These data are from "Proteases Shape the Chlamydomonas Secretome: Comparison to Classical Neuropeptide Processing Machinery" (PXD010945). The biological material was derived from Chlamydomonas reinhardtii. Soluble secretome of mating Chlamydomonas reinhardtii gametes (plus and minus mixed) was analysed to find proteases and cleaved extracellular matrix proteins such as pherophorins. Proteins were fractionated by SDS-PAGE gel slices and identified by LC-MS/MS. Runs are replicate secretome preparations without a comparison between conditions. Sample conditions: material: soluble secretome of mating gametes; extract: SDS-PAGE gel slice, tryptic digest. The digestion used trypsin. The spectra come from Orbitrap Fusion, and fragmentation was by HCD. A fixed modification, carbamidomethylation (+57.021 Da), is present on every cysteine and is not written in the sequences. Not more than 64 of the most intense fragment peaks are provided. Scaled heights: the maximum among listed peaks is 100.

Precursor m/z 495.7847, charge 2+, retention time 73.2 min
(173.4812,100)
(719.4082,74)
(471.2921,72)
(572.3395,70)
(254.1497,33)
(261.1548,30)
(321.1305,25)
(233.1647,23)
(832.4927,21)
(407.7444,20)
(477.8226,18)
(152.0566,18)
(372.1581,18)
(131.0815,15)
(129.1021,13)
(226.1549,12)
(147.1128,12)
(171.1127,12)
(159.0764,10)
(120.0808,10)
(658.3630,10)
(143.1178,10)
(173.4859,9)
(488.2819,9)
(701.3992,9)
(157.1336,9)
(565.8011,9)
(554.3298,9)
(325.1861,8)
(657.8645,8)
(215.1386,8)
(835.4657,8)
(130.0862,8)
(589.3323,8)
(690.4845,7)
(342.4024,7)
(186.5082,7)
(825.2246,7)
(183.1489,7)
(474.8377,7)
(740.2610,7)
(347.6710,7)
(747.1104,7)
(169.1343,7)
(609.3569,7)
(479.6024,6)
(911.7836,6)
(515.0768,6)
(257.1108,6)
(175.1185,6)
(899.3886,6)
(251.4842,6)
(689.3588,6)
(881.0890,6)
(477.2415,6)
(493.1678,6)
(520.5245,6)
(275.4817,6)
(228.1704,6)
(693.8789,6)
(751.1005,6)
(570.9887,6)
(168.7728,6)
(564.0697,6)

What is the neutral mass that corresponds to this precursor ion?
It comes to 989.555 Da, via (m/z − 1.00728) × 2.

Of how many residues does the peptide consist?
9 residues in total.

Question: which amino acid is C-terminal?
Lysine, written K.

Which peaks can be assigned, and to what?
y1 +K = 147.1128, y2 +N = 261.1548, y4 +PL = 471.2921, y5 +T = 572.3395, y6 +F = 719.4082, y7 +L = 832.4927, b2 +GT = 159.0764, y1-H2O = 129.1021, y1-NH3 = 130.0862, y5-H2O = 554.3298, y6-H2O = 701.3992, y7-H2O 2+ = 407.7444, b3-H2O = 254.1497, a2 = 131.0815, TL internal = 215.1386, PLN internal = 325.1861, F immonium = 120.0808

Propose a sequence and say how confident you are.
GTLFTPLNK (0.99)

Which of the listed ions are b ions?
b2.

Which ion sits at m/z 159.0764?
m/z 159.0764 corresponds to b2, i.e. the first 2 residues (GT), charge 1+.

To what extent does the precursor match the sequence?
The error is +0.3 ppm relative to the theoretical m/z of 495.7846.

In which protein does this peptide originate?
Isopropylmalate dehydrogenase-like domain-containing protein (CHLRE_17g728800v5, A8J6V1), residues 112 to 120.